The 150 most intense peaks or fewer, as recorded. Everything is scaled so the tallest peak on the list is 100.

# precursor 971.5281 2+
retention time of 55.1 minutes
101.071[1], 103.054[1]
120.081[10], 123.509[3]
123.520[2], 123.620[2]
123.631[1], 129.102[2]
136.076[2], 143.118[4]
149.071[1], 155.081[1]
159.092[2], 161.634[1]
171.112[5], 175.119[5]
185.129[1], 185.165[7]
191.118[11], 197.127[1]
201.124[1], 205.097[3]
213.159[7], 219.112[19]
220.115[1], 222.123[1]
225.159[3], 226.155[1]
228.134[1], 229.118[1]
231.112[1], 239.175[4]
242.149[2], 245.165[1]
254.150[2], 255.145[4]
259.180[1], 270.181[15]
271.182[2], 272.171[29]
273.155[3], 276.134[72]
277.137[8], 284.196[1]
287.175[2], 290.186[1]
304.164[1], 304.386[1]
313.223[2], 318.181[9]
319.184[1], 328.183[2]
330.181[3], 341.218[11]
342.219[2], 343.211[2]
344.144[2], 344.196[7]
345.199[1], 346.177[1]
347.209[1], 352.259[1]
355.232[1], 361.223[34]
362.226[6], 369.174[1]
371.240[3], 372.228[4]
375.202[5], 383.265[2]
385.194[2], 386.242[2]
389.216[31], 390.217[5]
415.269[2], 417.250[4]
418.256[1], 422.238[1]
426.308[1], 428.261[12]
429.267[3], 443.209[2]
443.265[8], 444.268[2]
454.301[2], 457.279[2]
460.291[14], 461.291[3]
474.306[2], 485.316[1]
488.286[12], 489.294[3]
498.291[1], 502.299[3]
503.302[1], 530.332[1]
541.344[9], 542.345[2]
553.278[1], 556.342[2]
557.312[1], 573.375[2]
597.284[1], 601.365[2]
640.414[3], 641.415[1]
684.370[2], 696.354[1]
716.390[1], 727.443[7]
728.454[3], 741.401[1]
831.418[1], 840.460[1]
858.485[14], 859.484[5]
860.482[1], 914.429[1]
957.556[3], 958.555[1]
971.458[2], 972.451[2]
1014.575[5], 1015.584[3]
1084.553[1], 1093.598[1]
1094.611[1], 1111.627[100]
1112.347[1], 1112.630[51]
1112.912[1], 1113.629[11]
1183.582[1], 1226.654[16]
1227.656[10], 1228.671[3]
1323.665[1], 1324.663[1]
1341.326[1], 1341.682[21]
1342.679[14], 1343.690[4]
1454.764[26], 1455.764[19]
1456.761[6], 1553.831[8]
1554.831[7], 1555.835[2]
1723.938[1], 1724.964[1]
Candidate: AFGLVLDDPGVMSVLGVPR
Confidence in the match: confident, 99%
Monoisotopic mass: 1941.0394 Da
Precursor error: +1.2 ppm
Share of listed intensity explained: 84%
Bonds covered: 17 of 18
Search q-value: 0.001
Neutral mass: 1941.042 Da
Residues whose order the peaks leave open: A1-F2
Identified fragments:
- y1 +R, 175.119
- y2 +P, 272.171
- y3 +V, 371.240
- y4 +G, 428.261
- y5 +L, 541.344
- y6 +V, 640.414
- y7 +S, 727.443
- y8 +M, 858.485
- y9 +V, 957.556
- y10 +G, 1014.575
- y11 +P, 1111.627
- y12 +D, 1226.654
- y13 +D, 1341.682
- y14 +L, 1454.764
- y15 +V, 1553.831
- y17 +GL, 1723.938
- b2 +AF, 219.112
- b3 +G, 276.134
- b4 +L, 389.216
- b5 +V, 488.286
- b6 +L, 601.365
- b7 +D, 716.390
- b8 +D, 831.418
- y2-17, 255.145
- y13-18, 1323.665
- y13-17, 1324.663
- a2, 191.118
- a4, 361.223
- a5, 460.291
- a6, 573.375
- internal GL-28, 143.118
- internal PG, 155.081
- internal GL, 171.112
- internal LV-28, 185.165
- internal VP, 197.127
- internal LD-28, 201.124
- internal FG, 205.097
- internal LV, 213.159
- internal LD, 229.118
- internal PGV, 254.150
- internal GLV, 270.181
- internal FGL, 318.181
- internal VLD, 328.183
- internal LDD, 344.144
- internal DPGV, 369.174
- internal GLVL, 383.265
- internal FGLV, 417.250
- imm. F, 120.081
- b2 iso1, 220.115
- internal GLV iso1, 271.182
- b3 iso1, 277.137
- internal FGL iso1, 319.184
- a4 iso1, 362.226
- b4 iso1, 390.217
- internal FGLV iso1, 418.256
- y4 iso1, 429.267
- a5 iso1, 461.291
- b5 iso1, 489.294
- y5 iso1, 542.345
- y6 iso1, 641.415
- y8 iso1, 859.484
- y8 iso2, 860.482
- y9 iso1, 958.555
- y10 iso1, 1015.584
- y11 iso1, 1112.630
- y11 iso2, 1113.629
- y12 iso1, 1227.656
- y13 iso1, 1342.679
- y13 iso2, 1343.690
- y14 iso1, 1455.764
- y14 iso2, 1456.761
- y15 iso1, 1554.831
- y15 iso2, 1555.835

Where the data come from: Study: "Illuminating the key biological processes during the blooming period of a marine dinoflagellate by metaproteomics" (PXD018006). Source species: Prorocentrum donghaiense. The proteins underwent trypsin digestion. Data were collected with HCD fragmentation on Q Exactive HF.